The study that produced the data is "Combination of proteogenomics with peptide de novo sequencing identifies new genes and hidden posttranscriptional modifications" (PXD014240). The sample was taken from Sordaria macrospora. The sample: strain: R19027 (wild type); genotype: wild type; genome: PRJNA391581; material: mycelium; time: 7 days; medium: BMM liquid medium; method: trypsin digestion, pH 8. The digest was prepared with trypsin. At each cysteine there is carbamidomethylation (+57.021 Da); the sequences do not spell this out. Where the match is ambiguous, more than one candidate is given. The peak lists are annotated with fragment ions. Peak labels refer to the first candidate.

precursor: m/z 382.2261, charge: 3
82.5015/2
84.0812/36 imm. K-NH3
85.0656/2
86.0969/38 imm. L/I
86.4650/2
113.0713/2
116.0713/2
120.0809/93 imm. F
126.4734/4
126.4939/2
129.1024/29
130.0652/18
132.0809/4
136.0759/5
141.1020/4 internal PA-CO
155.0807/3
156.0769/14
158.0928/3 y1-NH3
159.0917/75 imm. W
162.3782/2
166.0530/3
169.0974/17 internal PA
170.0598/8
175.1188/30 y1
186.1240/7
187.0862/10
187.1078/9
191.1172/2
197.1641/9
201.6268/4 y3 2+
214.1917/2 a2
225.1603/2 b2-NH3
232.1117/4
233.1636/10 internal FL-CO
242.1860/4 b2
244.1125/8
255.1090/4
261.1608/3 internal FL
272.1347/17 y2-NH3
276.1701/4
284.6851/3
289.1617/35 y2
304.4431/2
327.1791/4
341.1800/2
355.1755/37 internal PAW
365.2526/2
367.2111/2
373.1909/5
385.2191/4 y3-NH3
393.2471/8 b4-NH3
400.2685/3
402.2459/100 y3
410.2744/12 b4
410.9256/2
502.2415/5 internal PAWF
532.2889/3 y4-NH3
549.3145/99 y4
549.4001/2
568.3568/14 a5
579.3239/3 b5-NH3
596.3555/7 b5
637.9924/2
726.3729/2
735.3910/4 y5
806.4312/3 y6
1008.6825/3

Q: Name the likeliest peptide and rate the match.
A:
  KIPAWFLNR	99%

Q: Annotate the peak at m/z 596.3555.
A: The ion observed at m/z 596.3555 is b5. It represents the first 5 residues (KIPAW), charge 1+.

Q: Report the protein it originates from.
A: 40S ribosomal protein S18 (SMACR_01909, A0A8S8ZZK7), residues 80 to 88.

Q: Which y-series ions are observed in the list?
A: y1, y2, y3, y4, y5 and y6.

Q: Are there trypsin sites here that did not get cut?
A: 1 (after K1).